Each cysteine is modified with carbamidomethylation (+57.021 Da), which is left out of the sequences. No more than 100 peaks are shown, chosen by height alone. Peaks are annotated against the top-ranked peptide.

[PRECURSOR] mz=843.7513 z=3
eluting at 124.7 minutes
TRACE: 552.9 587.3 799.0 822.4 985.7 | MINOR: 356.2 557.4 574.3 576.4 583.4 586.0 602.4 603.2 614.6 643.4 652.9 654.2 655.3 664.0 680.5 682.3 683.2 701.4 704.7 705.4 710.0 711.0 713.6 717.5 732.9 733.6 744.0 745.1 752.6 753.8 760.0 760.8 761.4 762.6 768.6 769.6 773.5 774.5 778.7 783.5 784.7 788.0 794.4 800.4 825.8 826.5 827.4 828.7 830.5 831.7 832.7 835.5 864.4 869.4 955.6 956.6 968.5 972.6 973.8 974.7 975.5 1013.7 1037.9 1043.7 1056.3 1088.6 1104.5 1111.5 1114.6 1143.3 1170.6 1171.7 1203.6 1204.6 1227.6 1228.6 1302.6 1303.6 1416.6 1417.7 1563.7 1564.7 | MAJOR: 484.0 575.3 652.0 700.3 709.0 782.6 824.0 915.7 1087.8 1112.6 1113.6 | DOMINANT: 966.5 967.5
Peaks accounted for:
966.5,y9
967.5,y9 isotope
782.6,b14(2+)
709.0,b13(2+)
484.0,y9(2+)
1087.8,b20(2+)
1113.6,y10
652.0,b11(2+)
700.3,b6
915.7,y17(2+)
680.5,b12(2+)
664.0,y13(2+)
602.4,b10(2+)
1302.6,b11
1203.6,b10
557.4,y10(2+)
614.6,y12(2+)
1227.6,y12
1563.7,b14
654.2,y6
713.6,y14(2+)
1104.5,b9
1114.6,y10 isotope
1228.6,y12 isotope
1303.6,b11 isotope
1564.7,b14 isotope
1417.7,b13 isotope
356.2,y3
1416.6,b13
1170.6,y11
701.4,b6 isotope
1204.6,b10 isotope
586.0,y11(2+)
682.3,b6-H2O
869.4,y8
583.4,y5
Match: NTNQEIFQEVVGGFPSQAQVTVH (firm, 99%)
Molecular formula: C111H169N31O37
Precursor mass error: +1.0 ppm
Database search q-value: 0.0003
Protein's organism: Homo sapiens
Neutral mass: 2528.232 Da
Order not shown by the fragments: N1-I6, F7-E9, S16-Q17, Q19-V20, T21-H23

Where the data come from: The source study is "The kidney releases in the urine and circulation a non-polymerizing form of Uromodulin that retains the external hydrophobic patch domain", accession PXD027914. This sample is of Homo sapiens origin. Recorded for this sample: method: Orbitrap Fusion Lumos, chymotrypsin digest, CID. Digest: chymotrypsin. Precursor fragmentation: CID. Fragment m/z values are accurate only to about 0.5.